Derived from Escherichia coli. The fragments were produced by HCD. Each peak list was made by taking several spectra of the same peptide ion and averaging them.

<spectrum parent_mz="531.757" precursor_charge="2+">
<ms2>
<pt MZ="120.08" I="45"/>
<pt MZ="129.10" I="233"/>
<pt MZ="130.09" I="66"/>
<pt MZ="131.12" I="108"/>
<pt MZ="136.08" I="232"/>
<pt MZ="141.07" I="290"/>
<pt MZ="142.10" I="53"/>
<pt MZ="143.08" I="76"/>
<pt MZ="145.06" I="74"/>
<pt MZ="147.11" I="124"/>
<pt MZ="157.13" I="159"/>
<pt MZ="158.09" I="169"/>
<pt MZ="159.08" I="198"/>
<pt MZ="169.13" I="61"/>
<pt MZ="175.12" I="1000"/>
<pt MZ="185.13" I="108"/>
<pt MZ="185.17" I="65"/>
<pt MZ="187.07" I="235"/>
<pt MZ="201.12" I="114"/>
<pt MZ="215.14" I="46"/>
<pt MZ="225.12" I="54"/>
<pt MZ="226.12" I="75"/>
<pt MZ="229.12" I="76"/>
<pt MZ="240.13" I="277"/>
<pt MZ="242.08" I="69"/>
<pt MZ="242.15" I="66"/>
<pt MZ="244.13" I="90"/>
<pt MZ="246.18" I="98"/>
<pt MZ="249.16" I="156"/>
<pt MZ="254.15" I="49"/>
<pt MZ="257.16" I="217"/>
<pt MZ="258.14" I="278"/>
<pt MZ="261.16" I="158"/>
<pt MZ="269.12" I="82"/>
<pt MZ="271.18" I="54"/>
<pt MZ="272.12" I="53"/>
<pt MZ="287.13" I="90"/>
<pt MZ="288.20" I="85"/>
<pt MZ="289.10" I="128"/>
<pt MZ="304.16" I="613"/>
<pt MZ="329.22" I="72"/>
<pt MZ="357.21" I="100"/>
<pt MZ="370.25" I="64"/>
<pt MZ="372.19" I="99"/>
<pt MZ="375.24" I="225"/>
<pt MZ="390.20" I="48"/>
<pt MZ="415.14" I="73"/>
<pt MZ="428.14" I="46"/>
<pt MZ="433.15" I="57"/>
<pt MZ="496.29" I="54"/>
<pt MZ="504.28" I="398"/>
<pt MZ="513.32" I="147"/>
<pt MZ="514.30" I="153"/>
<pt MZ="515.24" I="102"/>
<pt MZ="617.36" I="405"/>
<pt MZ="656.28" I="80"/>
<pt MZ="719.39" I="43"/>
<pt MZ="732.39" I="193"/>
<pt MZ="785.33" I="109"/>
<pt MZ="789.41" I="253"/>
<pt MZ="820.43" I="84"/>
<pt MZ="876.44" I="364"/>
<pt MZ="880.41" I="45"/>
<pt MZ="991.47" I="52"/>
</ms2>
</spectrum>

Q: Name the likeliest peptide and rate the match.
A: ADSGDIESIR 99%

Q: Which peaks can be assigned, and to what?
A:
- 158.09: y1-NH3
- 159.08: a2
- 175.12: y1
- 187.07: b2
- 271.18: y2-NH3
- 288.20: y2
- 375.24: y3
- 428.14: b5-H2O
- 504.28: y4
- 617.36: y5
- 732.39: y6
- 789.41: y7
- 876.44: y8
- 991.47: y9

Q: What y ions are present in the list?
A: y1, y2, y3, y4, y5, y6, y7, y8 and y9.

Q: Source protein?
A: Transaldolase A (talA, P0A867), residues 15 to 24.

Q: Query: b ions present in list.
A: b2.

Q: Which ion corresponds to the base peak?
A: The peak at m/z 175.12 belongs to y1, i.e. the last residue (R), charge 1+.